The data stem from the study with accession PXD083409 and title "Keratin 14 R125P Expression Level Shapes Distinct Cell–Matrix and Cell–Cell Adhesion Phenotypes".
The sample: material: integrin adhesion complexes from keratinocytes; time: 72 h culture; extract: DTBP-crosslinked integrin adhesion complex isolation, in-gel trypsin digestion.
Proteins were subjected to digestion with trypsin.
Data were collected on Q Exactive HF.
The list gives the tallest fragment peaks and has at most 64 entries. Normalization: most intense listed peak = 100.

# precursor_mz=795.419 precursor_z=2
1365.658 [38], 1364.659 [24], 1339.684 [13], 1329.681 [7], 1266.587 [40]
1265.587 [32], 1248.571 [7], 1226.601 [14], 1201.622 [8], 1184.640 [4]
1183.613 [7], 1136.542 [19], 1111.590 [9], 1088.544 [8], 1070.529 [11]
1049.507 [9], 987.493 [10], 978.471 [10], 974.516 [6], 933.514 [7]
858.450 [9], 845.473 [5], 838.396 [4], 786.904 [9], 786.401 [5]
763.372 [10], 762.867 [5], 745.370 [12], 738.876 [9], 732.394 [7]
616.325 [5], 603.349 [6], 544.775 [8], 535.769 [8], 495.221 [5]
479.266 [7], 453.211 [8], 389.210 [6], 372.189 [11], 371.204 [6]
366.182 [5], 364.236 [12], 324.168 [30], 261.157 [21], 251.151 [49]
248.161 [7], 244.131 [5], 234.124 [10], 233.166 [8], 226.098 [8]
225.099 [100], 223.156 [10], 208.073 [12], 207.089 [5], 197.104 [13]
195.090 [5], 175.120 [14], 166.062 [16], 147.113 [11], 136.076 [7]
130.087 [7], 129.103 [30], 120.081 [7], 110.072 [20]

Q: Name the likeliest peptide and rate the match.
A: LHIDHEIETLQNK
Match confidence: firm, 99%
Other candidates: none close

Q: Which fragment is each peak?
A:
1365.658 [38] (n/a), 1364.659 [24] (n/a), 1339.684 [13] (y(11)), 1329.681 [7] (b(11)), 1266.587 [40] (n/a)
1265.587 [32] (n/a), 1248.571 [7] (n/a), 1226.601 [14] (y(10)), 1201.622 [8] (b(10)), 1184.640 [4] (n/a)
1183.613 [7] (b(10)-H2O), 1136.542 [19] (n/a), 1111.590 [9] (y(9)), 1088.544 [8] (b(9)), 1070.529 [11] (b(9)-H2O)
1049.507 [9] (n/a), 987.493 [10] (b(8)), 978.471 [10] (n/a), 974.516 [6] (y(8)), 933.514 [7] (n/a)
858.450 [9] (b(7)), 845.473 [5] (y(7)), 838.396 [4] (n/a), 786.904 [9] (prec-NH3²⁺), 786.401 [5] (prec-H2O²⁺)
763.372 [10] (n/a), 762.867 [5] (n/a), 745.370 [12] (b(6)), 738.876 [9] (y(12)²⁺), 732.394 [7] (y(6))
616.325 [5] (b(5)), 603.349 [6] (y(5)), 544.775 [8] (b(9)²⁺), 535.769 [8] (b(9)-H2O²⁺), 495.221 [5] (internal IDHE)
479.266 [7] (b(4)), 453.211 [8] (n/a), 389.210 [6] (y(3)), 372.189 [11] (y(3)-NH3), 371.204 [6] (y(3)-H2O)
366.182 [5] (internal HID), 364.236 [12] (b(3)), 324.168 [30] (n/a), 261.157 [21] (y(2)), 251.151 [49] (b(2))
248.161 [7] (n/a), 244.131 [5] (y(2)-NH3), 234.124 [10] (n/a), 233.166 [8] (n/a), 226.098 [8] (n/a)
225.099 [100] (n/a), 223.156 [10] (a(2)), 208.073 [12] (n/a), 207.089 [5] (n/a), 197.104 [13] (n/a)
195.090 [5] (n/a), 175.120 [14] (n/a), 166.062 [16] (n/a), 147.113 [11] (y(1)), 136.076 [7] (n/a)
130.087 [7] (y(1)-NH3), 129.103 [30] (y(1)-H2O), 120.081 [7] (n/a), 110.072 [20] (immonium H)

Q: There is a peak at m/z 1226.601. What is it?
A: Peak m/z 1226.601 -> y(10): the last 10 residues (DHEIETLQNK), charge 1+.